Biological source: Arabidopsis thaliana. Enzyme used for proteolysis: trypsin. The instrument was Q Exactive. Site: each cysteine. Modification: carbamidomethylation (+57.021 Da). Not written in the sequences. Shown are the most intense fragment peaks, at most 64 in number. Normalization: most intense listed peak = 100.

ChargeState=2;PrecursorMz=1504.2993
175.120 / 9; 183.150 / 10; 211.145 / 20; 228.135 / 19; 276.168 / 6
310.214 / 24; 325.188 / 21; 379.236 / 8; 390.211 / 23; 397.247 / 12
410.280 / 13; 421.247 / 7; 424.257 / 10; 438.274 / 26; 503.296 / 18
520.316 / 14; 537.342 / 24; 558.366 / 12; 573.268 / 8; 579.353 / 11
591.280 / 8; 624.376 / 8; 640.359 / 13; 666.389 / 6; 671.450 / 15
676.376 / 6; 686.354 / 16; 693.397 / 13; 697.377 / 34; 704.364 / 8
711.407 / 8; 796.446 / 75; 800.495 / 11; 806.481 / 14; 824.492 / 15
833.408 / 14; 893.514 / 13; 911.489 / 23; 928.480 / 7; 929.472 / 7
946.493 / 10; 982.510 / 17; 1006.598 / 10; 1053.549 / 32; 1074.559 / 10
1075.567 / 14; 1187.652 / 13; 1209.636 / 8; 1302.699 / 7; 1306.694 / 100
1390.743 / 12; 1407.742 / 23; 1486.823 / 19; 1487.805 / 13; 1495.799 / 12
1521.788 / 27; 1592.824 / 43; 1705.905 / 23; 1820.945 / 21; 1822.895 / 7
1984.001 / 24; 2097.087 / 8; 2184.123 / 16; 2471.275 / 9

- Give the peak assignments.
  [(175.12, "y_1"), (276.17, "y_2"), (390.21, "y_3"), (503.30, "y_4"), (640.36, "y_5"), (697.38, "y_6"), (796.45, "y_7"), (982.51, "y_9"), (1053.55, "y_10"), (1209.64, "y_12"), (1306.69, "y_13"), (1407.74, "y_14"), (1521.79, "y_15"), (1592.82, "y_16"), (1705.91, "y_17"), (1820.95, "y_18"), (1984.00, "y_19"), (2097.09, "y_20"), (2184.12, "y_21"), (2471.28, "y_24"), (1390.74, "y_27^2"), (228.14, "b_2"), (325.19, "b_3"), (438.27, "b_4"), (537.34, "b_5"), (624.38, "b_6"), (711.41, "b_7"), (824.49, "b_8"), (1302.70, "b_12"), (1486.82, "b_14"), (421.25, "b_4-NH3"), (520.32, "b_5-NH3"), (693.40, "b_7-H2O"), (806.48, "b_8-H2O"), (893.51, "b_9-H2O"), (1006.60, "b_10-H2O"), (410.28, "a_4"), (1495.80, "parent-NH3^2"), (183.15, "internal PL-CO"), (211.15, "internal PL"), (310.21, "internal PLV"), (397.25, "internal PLVS"), (424.26, "internal NPLV")]

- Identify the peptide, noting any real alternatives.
  LNPLVSSLSLYDIANTPGVAADVGHINTR
Posterior probability: 0.99

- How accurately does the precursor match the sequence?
  Theory gives m/z 1504.2960; the error is then +2.2 ppm.

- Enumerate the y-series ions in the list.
  y1, y2, y3, y4, y5, y6, y7, y9, y10, y12, y13, y14, y15, y16, y17, y18, y19, y20, y21, y24 and y27.